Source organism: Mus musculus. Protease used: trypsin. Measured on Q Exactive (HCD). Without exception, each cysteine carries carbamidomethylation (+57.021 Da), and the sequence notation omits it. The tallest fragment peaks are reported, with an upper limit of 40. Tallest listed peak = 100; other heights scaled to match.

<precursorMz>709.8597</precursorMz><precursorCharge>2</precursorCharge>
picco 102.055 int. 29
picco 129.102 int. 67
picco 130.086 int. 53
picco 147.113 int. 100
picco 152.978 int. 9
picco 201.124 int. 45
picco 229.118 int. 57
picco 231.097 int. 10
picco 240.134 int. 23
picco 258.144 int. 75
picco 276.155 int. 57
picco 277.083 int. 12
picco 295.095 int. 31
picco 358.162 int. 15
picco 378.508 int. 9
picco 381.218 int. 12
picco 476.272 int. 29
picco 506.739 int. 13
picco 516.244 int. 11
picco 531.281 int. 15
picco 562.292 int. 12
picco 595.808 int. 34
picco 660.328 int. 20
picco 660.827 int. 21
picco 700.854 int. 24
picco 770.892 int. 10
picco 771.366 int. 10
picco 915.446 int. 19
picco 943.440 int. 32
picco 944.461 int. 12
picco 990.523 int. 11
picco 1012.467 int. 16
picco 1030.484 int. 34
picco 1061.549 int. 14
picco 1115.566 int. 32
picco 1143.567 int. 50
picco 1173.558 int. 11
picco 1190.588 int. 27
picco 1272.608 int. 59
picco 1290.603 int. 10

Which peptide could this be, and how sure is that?
- VEEAQRTESIEK	0.99

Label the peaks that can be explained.
102.055 is E immonium, 129.102 is y1-H2O, 130.086 is y1-NH3, 147.113 is y1, 201.124 is a2, 229.118 is b2, 231.097 is internal TE, 258.144 is y2-H2O, 276.155 is y2, 358.162 is b3, 476.272 is y4, 506.739 is b9-H2O++, 531.281 is y9++, 595.808 is y10++, 660.328 is y11++, 660.827 is y11++ M+1, 700.854 is precursor-H2O++, 943.440 is b8, 990.523 is y8, 1012.467 is b9-H2O, 1030.484 is b9, 1061.549 is y9, 1115.566 is a10, 1143.567 is b10, 1173.558 is y10-NH3, 1190.588 is y10, 1272.608 is b11